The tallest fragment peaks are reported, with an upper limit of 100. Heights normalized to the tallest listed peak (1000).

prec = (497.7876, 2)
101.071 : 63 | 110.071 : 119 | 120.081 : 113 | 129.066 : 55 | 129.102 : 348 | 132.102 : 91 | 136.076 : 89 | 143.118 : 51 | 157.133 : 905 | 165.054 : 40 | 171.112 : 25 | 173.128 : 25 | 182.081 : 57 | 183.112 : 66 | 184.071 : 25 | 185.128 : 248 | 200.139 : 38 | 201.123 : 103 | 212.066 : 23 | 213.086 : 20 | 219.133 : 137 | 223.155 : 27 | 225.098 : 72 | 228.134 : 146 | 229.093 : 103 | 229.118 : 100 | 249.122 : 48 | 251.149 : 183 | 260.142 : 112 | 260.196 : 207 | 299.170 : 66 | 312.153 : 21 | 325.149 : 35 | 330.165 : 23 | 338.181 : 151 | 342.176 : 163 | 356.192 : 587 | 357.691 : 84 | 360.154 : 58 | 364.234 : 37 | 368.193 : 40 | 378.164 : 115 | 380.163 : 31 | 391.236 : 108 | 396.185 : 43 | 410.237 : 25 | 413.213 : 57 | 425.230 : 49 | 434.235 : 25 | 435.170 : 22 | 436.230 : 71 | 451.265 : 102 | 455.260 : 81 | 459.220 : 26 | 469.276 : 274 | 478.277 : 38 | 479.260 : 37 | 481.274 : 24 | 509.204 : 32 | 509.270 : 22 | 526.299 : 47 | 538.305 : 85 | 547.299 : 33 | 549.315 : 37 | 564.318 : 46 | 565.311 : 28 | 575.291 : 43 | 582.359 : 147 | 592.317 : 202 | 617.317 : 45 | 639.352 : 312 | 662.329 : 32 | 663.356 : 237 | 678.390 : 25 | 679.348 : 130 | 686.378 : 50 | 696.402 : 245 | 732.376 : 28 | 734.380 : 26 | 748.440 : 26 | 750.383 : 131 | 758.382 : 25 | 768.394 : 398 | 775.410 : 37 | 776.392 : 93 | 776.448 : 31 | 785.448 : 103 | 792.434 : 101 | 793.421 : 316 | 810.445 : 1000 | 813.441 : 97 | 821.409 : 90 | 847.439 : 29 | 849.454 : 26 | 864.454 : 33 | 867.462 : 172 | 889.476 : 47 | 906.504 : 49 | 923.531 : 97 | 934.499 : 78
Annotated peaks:
132.102: y1+ +L
219.133: y2+ +S
356.192: y3+ +H
469.276: y4+ +L
582.359: y5+ +L
696.402: y6+ +N
810.445: y7+ +N
923.531: y8+ +L
185.128: b2+ +AL
299.170: b3+ +N
413.213: b4+ +N
526.299: b5+ +L
201.123: y2-H2O+
338.181: y3-H2O+
451.265: y4-H2O+
678.390: y6-H2O+
792.434: y7-H2O+
793.421: y7-NH3+
906.504: y8-NH3+
396.185: b4-NH3+
509.270: b5-NH3+
157.133: a2+
200.139: int LN-CO
223.155: int LH-CO
225.098: int HS
228.134: int LN
229.093: int NN
251.149: int LH
342.176: int LNN
364.234: int LLH
455.260: int LNNL
478.277: int NLLH
110.071: H immonium
Matches:
1) ALNNLLHSL 99%
Modifications: none
Monoisotopic mass: 993.5607 Da
Error: -0.1 ppm
Matched intensity: 54%
Bonds covered: 8 of 8
Precursor neutral mass: 993.561 Da
Residues the ladder does not order: none

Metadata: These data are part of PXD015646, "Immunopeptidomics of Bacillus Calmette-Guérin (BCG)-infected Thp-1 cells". Recorded for this sample: organism: Homo sapiens infected with Mycobacterium bovis BCG; strain: THP-1; material: macrophage-like cells (PMA-differentiated); treatment: infection with BCG-GFP; extract: HLA class I-bound peptides (W6/32 immunoprecipitation); fraction: pooled odd HPLC fractions. The peptides went into the measurement without being digested by a protease. Instrument: Orbitrap Fusion Lumos.